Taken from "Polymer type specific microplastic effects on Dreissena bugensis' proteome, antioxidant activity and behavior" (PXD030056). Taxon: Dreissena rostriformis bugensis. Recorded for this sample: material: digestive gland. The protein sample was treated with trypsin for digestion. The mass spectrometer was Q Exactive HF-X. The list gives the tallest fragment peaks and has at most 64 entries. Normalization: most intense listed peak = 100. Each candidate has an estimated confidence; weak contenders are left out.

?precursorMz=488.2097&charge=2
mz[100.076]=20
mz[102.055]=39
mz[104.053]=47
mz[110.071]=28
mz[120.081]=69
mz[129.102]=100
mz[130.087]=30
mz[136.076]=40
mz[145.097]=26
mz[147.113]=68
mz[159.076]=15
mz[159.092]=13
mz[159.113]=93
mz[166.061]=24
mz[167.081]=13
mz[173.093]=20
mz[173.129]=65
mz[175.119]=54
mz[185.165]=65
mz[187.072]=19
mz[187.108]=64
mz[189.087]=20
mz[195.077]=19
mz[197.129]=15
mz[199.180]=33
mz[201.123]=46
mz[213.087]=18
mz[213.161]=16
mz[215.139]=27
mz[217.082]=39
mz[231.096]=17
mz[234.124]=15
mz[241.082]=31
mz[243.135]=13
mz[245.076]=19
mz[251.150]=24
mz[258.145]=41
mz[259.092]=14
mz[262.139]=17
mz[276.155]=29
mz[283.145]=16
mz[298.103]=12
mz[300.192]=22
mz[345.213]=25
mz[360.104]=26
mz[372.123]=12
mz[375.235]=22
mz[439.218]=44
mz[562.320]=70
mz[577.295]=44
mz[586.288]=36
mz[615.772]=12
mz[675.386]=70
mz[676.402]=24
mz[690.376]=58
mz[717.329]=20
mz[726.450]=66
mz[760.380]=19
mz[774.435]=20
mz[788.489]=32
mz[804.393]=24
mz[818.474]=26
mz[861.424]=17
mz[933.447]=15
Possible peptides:
- EEMFYEK (99%)
Backbone bonds with an ion: 5 of 6
Observed mass: 974.405 Da
Marked peaks:
mz[100.076]=20 (unassigned)
mz[102.055]=39 (a1)
mz[104.053]=47 (imm(M))
mz[110.071]=28 (unassigned)
mz[120.081]=69 (imm(F))
mz[129.102]=100 (y1-H2O)
mz[130.087]=30 (y1-NH3)
mz[136.076]=40 (imm(Y))
mz[145.097]=26 (unassigned)
mz[147.113]=68 (y1)
mz[159.076]=15 (unassigned)
mz[159.092]=13 (unassigned)
mz[159.113]=93 (unassigned)
mz[166.061]=24 (unassigned)
mz[167.081]=13 (unassigned)
mz[173.093]=20 (unassigned)
mz[173.129]=65 (unassigned)
mz[175.119]=54 (unassigned)
mz[185.165]=65 (unassigned)
mz[187.072]=19 (unassigned)
mz[187.108]=64 (unassigned)
mz[189.087]=20 (unassigned)
mz[195.077]=19 (unassigned)
mz[197.129]=15 (unassigned)
mz[199.180]=33 (unassigned)
mz[201.123]=46 (unassigned)
mz[213.087]=18 (unassigned)
mz[213.161]=16 (unassigned)
mz[215.139]=27 (unassigned)
mz[217.082]=39 (unassigned)
mz[231.096]=17 (a2)
mz[234.124]=15 (unassigned)
mz[241.082]=31 (b2-H2O)
mz[243.135]=13 (unassigned)
mz[245.076]=19 (unassigned)
mz[251.150]=24 (unassigned)
mz[258.145]=41 (y2-H2O)
mz[259.092]=14 (b2)
mz[262.139]=17 (unassigned)
mz[276.155]=29 (y2)
mz[283.145]=16 (unassigned)
mz[298.103]=12 (unassigned)
mz[300.192]=22 (unassigned)
mz[345.213]=25 (unassigned)
mz[360.104]=26 (unassigned)
mz[372.123]=12 (b3-H2O)
mz[375.235]=22 (unassigned)
mz[439.218]=44 (y3)
mz[562.320]=70 (unassigned)
mz[577.295]=44 (unassigned)
mz[586.288]=36 (y4)
mz[615.772]=12 (unassigned)
mz[675.386]=70 (unassigned)
mz[676.402]=24 (unassigned)
mz[690.376]=58 (unassigned)
mz[717.329]=20 (y5)
mz[726.450]=66 (unassigned)
mz[760.380]=19 (unassigned)
mz[774.435]=20 (unassigned)
mz[788.489]=32 (unassigned)
mz[804.393]=24 (unassigned)
mz[818.474]=26 (unassigned)
mz[861.424]=17 (unassigned)
mz[933.447]=15 (unassigned)